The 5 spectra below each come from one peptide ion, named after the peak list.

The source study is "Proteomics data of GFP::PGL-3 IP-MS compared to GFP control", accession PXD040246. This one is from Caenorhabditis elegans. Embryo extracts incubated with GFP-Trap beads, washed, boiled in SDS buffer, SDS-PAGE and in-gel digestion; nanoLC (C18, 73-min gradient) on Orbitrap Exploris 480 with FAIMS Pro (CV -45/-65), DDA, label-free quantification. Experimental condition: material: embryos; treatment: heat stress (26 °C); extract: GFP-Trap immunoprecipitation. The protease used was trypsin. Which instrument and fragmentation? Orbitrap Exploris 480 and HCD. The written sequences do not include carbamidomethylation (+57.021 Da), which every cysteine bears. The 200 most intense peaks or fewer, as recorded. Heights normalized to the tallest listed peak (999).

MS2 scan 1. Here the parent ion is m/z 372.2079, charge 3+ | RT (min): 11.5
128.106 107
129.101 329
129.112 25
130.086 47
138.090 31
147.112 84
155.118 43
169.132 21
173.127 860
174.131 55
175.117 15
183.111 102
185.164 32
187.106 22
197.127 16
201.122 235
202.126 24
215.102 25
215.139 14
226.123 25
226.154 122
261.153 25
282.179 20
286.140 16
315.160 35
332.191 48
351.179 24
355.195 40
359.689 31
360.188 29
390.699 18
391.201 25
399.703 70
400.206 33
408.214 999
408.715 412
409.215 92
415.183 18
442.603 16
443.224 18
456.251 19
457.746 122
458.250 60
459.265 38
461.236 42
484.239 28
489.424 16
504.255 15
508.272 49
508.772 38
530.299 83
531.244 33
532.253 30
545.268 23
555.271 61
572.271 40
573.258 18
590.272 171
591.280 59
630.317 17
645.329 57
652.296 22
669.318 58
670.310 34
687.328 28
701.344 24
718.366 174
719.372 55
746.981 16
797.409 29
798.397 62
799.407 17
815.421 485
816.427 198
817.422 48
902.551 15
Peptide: VTVPKEEANK
How sure: 99%
Mass error: -1.0 ppm | Explained intensity: 85% | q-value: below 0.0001
Matched peaks: 129.101: y1-H2O, 130.086: y1-NH3, 147.112: y1, 169.132: VP-CO internal, 173.127: a2, 174.131: a2 13C, 183.111: b2-H2O, 197.127: VP internal, 201.122: b2, 202.126: b2 13C, 226.154: PK internal, 261.153: y2, 282.179: b3-H2O, 315.160: y3-NH3, 332.191: y3, 351.179: y6-NH3++, 355.195: PKE internal, 359.689: y6++, 360.188: y6++ 13C, 399.703: y7-NH3++, 400.206: y7-NH3++ 13C, 408.214: y7++, 408.715: y7++ 13C, 409.215: y7++ 13C2, 443.224: y4-H2O, 457.746: y8++, 458.250: y8++ 13C, 461.236: y4, 484.239: PKEE internal, 508.272: y9++, 508.772: y9++ 13C, 555.271: PKEEA internal, 572.271: y5-H2O, 590.272: y5, 591.280: y5 13C, 669.318: PKEEAN internal, 701.344: y6-NH3, 718.366: y6, 719.372: y6 13C, 797.409: y7-H2O, 798.397: y7-NH3, 799.407: y7-NH3 13C, 815.421: y7, 816.427: y7 13C

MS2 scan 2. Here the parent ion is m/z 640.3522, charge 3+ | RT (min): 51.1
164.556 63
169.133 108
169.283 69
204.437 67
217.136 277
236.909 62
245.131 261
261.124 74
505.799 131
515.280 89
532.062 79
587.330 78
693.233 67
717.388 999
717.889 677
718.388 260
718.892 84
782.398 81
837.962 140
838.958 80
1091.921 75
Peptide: LMLQPYYPGMIRPIAR
How sure: 90%
Mass error: +1.4 ppm | Explained intensity: 78% | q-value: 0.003
Matched peaks: 217.136: a2, 245.131: b2, 261.124: PY internal, 505.799: y9++, 587.330: y10++, 717.388: y12++, 717.889: y12++ 13C, 718.388: y12++ 13C2, 718.892: y12++ 13C3, 837.962: y14++

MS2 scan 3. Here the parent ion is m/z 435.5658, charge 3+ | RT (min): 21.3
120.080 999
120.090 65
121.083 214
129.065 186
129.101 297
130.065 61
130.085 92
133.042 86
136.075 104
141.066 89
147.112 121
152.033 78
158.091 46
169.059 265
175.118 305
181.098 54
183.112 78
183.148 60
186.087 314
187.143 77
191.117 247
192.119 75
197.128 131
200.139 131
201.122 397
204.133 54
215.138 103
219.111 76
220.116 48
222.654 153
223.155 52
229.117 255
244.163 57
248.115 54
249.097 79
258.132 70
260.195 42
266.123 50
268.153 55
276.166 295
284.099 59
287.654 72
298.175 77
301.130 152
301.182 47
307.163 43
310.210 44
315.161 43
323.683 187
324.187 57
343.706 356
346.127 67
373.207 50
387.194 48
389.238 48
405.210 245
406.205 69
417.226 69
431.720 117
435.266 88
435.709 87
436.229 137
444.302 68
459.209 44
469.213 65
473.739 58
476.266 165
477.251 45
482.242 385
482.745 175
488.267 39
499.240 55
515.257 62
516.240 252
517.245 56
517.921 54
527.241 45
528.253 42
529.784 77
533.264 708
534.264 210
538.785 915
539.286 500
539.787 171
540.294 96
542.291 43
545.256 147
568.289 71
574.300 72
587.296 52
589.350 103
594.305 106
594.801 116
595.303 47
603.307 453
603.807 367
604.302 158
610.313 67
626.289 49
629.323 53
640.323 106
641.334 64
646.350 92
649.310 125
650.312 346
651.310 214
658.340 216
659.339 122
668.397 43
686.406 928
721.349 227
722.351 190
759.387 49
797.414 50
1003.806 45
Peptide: VELTTDSDRLR
How sure: 98%
Mass error: +1.8 ppm | Explained intensity: 28% | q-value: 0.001
Matched peaks: 158.091: y1-NH3, 175.118: y1, 201.122: a2, 222.654: y3++, 223.155: y3++ 13C, 229.117: b2, 323.683: y5++, 324.187: y5++ 13C, 431.720: y7++, 444.302: y3, 482.242: y8++, 482.745: y8++ 13C, 529.784: y9-H2O++, 538.785: y9++, 539.286: y9++ 13C, 539.787: y9++ 13C2, 540.294: y9++ 13C3, 594.305: y10-H2O++, 603.307: y10++, 603.807: y10++ 13C
Likely also present: AKTEDLLQETR, 3+, precursor 435.23. Ions: 200.139: b2, 276.166: y2, 405.210: y3, 533.264: y4, 545.256: b5, 646.350: y5, 658.340: b6

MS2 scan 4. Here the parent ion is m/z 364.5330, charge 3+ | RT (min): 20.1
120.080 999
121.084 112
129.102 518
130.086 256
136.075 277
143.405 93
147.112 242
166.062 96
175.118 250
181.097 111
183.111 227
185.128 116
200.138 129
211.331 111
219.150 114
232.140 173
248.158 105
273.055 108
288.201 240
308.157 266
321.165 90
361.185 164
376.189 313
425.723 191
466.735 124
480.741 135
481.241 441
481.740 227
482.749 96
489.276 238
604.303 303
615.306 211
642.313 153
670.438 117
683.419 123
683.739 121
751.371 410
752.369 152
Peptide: IQVFDKEGR
How sure: 99%
Mass error: +0.1 ppm | Explained intensity: 50% | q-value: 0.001
Matched peaks: 120.080: immonium F, 121.084: immonium F 13C, 175.118: y1, 181.097: y3++, 232.140: y2, 361.185: y3, 376.189: y6++, 425.723: y7++, 481.241: y8-NH3++, 481.740: y8-NH3++ 13C, 489.276: y4, 604.303: y5, 751.371: y6, 752.369: y6 13C

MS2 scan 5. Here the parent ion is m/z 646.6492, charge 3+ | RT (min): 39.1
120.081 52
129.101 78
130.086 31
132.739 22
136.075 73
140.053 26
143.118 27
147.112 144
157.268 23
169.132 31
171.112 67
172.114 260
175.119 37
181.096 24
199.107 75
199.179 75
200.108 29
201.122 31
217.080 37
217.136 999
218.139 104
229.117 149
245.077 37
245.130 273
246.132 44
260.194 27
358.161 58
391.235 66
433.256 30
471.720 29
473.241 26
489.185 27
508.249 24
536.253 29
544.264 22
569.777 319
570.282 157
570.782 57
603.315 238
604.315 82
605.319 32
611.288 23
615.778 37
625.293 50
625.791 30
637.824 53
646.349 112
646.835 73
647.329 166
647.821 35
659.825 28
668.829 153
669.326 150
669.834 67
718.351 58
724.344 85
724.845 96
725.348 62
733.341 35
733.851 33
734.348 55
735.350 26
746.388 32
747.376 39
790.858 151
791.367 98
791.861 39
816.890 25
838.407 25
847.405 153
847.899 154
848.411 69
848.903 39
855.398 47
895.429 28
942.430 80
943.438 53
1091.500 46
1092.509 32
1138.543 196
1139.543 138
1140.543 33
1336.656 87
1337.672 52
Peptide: MIIDEPTPVSHDPDMIK
How sure: 99%
Mass error: -0.9 ppm | Explained intensity: 74% | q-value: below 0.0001
Matched peaks: 129.101: y1-H2O, 130.086: y1-NH3, 147.112: y1, 171.112: PT-CO internal, 181.096: PT-H2O internal, 199.107: PT internal, 201.122: ID-CO internal, 217.080: DE-CO internal, 217.136: a2, 218.139: a2 13C, 229.117: ID internal, 245.077: DE internal, 245.130: b2, 246.132: b2 13C, 260.194: y2, 358.161: IDE internal, 391.235: y3, 471.720: y8++, 473.241: b4, 569.777: y10++, 570.282: y10++ 13C, 570.782: y10++ 13C2, 603.315: y5, 604.315: y5 13C, 605.319: y5 13C2, 611.288: y11-H2O++, 659.825: y12-H2O++, 668.829: y12++, 669.326: y12++ 13C, 669.834: y12++ 13C2, 718.351: y6, 724.344: y13-H2O++, 724.845: y13-NH3++, 725.348: y13-NH3++ 13C, 733.341: y13++, 790.858: y14++, 791.367: y14++ 13C, 838.407: y15-H2O++, 847.405: y15++, 847.899: y15++ 13C, 855.398: y7, 895.429: y16-NH3++, 942.430: y8, 943.438: y8 13C, 1138.543: y10, 1139.543: y10 13C, 1140.543: y10 13C2, 1336.656: y12